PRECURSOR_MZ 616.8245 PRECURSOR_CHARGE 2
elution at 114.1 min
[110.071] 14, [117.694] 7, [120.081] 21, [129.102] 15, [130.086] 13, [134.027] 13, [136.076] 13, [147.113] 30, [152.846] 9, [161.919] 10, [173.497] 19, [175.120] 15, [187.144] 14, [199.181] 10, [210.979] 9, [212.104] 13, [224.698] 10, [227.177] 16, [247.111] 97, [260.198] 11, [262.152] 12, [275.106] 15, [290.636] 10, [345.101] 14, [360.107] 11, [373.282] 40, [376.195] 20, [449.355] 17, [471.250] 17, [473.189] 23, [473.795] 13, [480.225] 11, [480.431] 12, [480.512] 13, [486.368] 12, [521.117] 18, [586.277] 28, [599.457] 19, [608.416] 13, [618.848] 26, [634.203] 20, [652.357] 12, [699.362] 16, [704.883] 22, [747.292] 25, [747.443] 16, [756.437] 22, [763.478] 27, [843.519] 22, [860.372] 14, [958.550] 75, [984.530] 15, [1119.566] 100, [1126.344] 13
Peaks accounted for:
147.113 → y1 +K
260.198 → y2 +I
373.282 → y3 +L
486.368 → y4 +I
599.457 → y5 +L
843.519 → y7 +DE
958.550 → y8 +D
1119.566 → y9 +C[Carboxymethyl]
275.106 → b2 +IC[Carboxymethyl]
634.203 → b5 +DDE
747.292 → b6 +L
860.372 → b7 +I
129.102 → y1-H2O
130.086 → y1-NH3
247.111 → a2
199.181 → LI-CO internal
227.177 → LI internal
360.107 → DDE internal
471.250 → DELI internal
473.189 → DDEL internal
521.117 → C[Carboxymethyl]DDE internal
Suggested sequence: IC[Carboxymethyl]DDELILIK (99%)
Elemental formula: C54H93N11O19S | Calculated mass: 1231.6370 Da | Explained intensity: 55% | Bond coverage: 8 of 9 | From protein: T-complex protein 1 subunit alpha (TCP1, P17987) | Taxon: Homo sapiens | Observed mass: 1231.634 Da | Stretches of unproven order: D4-E5

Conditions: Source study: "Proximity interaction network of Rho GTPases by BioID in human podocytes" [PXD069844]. The sample under study is from Homo sapiens. Recorded for this sample: material: immortalized podocytes, streptavidin pulldown. The proteins had been digested by trypsin. Tandem mass spectra were obtained on Orbitrap Fusion.